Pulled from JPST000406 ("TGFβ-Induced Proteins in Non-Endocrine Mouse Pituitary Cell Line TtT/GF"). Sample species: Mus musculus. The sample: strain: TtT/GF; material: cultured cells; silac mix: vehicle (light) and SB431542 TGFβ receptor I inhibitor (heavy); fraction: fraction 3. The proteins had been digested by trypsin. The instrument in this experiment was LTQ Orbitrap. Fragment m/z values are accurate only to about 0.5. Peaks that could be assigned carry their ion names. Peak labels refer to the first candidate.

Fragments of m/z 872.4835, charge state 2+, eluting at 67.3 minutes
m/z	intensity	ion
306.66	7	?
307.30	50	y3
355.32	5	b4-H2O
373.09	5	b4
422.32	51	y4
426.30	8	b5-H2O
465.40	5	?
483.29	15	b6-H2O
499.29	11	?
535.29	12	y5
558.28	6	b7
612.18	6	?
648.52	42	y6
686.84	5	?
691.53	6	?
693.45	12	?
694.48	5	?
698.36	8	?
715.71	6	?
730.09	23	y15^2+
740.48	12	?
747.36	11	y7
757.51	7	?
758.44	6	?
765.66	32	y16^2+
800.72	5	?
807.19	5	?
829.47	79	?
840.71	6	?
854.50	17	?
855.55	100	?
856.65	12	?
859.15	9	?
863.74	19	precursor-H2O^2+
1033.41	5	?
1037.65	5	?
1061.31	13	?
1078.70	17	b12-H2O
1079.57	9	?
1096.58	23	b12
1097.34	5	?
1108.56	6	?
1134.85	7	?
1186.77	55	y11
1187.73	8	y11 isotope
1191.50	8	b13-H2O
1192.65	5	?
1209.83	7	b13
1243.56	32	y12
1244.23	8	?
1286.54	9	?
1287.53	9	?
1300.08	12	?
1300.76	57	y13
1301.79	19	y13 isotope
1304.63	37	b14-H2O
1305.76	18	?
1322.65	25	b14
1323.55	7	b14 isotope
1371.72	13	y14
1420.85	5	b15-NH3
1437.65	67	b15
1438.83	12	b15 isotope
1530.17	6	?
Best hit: TLASAGGPDNLVLLDPGK[Label:13C(6)]
Certainty: very strong
Mods: a heavy SILAC label on K18 | Mass error: +0.8 ppm | Source protein: Alpha-adducin (Add1, Q9QYC0) | Position in protein: 331-348 | Taxon: Mus musculus | Neutral mass: 1742.952 Da